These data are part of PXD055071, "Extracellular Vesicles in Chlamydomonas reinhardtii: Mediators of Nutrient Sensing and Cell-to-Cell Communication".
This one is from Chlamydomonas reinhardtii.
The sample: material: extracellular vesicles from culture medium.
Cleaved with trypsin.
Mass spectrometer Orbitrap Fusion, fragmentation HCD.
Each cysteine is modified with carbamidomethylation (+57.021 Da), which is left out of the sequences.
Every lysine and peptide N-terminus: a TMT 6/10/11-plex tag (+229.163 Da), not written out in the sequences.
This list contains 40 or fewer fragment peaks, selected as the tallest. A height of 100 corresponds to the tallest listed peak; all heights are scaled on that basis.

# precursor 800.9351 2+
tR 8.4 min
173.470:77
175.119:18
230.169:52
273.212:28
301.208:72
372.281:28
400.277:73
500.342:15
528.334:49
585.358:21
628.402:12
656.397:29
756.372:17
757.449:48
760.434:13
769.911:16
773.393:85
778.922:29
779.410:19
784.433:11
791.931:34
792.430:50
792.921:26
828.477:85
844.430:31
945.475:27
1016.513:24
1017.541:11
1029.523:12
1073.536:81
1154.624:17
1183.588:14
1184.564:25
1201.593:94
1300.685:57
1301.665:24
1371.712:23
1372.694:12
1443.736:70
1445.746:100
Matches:
1. AVQGATAPGTAANSR (firm, 99%)
Monoisotopic mass: 1599.8532 Da
Precursor error: +1.5 ppm
Bonds covered: 9 of 14
Source protein: 1,3-beta-glucan synthase (CHLRE_03g198200v5, A0A2K3DYT3)
Residues: 1409-1423
Organism: Chlamydomonas reinhardtii
Order not fixed by the main ion series: P8-A11, A12-S14
Fragment matches: y1 (175.119); whole tag (230.169); a1 (273.212); b1 (301.208); a2 (372.281); b2 (400.277); a3 (500.342); b3 (528.334); b4 (585.358); a5 (628.402); b5 (656.397); y8-NH3 (756.372); b6 (757.449); y8 (773.393); precursor-H2O^2 (791.931); precursor-NH3^2 (792.430); b7 (828.477); y9 (844.430); y10 (945.475); y11 (1016.513); y12 (1073.536); b11 (1154.624); y13-H2O (1183.588); y13-NH3 (1184.564); y13 (1201.593)